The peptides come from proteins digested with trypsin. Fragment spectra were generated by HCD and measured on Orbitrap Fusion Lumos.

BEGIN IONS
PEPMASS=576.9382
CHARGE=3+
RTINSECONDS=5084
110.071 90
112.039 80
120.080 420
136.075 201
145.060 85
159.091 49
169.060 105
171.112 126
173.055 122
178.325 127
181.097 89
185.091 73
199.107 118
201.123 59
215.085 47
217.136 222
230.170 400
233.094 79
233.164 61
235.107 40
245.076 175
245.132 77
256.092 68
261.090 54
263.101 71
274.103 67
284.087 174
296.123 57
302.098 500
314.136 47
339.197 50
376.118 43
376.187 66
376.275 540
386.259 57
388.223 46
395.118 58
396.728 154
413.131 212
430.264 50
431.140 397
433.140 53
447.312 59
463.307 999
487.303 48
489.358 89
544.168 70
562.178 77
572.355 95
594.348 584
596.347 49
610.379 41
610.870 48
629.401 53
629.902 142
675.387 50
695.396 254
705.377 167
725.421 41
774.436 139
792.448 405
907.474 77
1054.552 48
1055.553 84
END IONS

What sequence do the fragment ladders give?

The precursor, m/z 576.9382 with charge state 3+, has neutral mass 1727.793 Da.

Reading the y ions from the C-terminus, with water plus a proton (19.018) as the start:
y1 376.275: +357.257 = K(+229.16)
y2 463.307: +87.032 = S
y3 594.348: +131.041 = M
y4 695.396: +101.048 = T
y5 792.448: +97.052 = P
y6 907.474: +115.026 = D
y7 1054.552: +147.078 = F
Difference between MH+ and the last y ion: 674.25 = a stretch of undetermined residues

The b ladder begins at 1.007 (a proton) and is read from the N-terminus:
b(n) 302.098: +301.091 = maybe D + W; order not shown
b(n) 431.140: +129.042 = E
b(n) 562.178: +131.038 = M

Across the two ladders, b 562.178 to the complement of y 1054.552: 113.08 = L/I

The steps fix {301.091}EMLFDPTMSK(tmt), where a mass stands for residues that they leave open. L stands for leucine or isoleucine, which have the same mass.

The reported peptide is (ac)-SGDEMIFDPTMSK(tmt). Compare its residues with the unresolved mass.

The gap of 301.091 is (ac)-SGD, calculated 301.091.
Calculated mass 1727.795 Da; observed 1727.793 Da.

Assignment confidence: 0.99
Identified fragments: 376.275 y1, 463.307 y2, 594.348 y3, 695.396 y4, 792.448 y5, 396.728 y5²⁺, 907.474 y6, 1054.552 y7, 302.098 b3, 431.140 b4, 562.178 b5, 339.197 y4-H2O²⁺, 774.436 y5-H2O, 169.060 b2-H2O, 284.087 b3-H2O, 413.131 b4-H2O, 544.168 b5-H2O, 274.103 a3, 145.060 int. GD-CO, 171.112 int. PT-CO, 173.055 int. GD, 181.097 int. PT-H2O, 199.107 int. PT, 215.085 int. TM-H2O, 217.136 int. MI-CO, 233.094 int. TM, 235.107 int. FD-CO, 245.076 int. DE, 245.132 int. MI, 261.090 int. EM, 263.101 int. FD, 296.123 int. DPT-H2O, 314.136 int. DPT, 376.118 int. DEM, 376.187 int. IFD, 433.140 int. GDEM, 120.080 imm(F), 230.170 intact tag